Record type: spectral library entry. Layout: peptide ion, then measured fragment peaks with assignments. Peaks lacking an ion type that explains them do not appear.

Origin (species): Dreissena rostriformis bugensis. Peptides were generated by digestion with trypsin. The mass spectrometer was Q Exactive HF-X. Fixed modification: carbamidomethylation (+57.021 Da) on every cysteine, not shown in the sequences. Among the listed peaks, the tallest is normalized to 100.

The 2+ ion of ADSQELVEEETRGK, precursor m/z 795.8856
101.071,9 immonium Q
129.102,25 y1-H2O
187.071,18 b2
204.135,8 y2
216.098,32 int. SQ
274.104,8 b3
345.143,20 int. SQE
384.150,14 b4-H2O
402.161,9 b4
460.168,8 int. DSQE
461.284,18 y4
513.194,8 b5-H2O
531.204,27 b5
590.329,22 y5
644.285,17 b6
702.853,12 y12^2+
719.369,37 y6
830.396,11 y7-H2O
848.411,97 y7
947.477,100 y8
1060.563,69 y9
1189.603,40 y10
Match confidence: 0.99

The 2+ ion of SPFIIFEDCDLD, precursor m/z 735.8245
120.081,56 immonium F
133.043,15 immonium C(cam)
157.097,66 a2
185.092,17 b2
247.129,22 y2
314.149,17 b3-H2O
332.160,97 b3
358.212,22 int. PFI
391.089,31 int. DCD
417.249,34 a4
445.244,100 b4
471.292,17 int. PFII
530.331,19 a5
558.328,60 b5
705.400,31 b6
834.439,16 b7
Match confidence: 0.99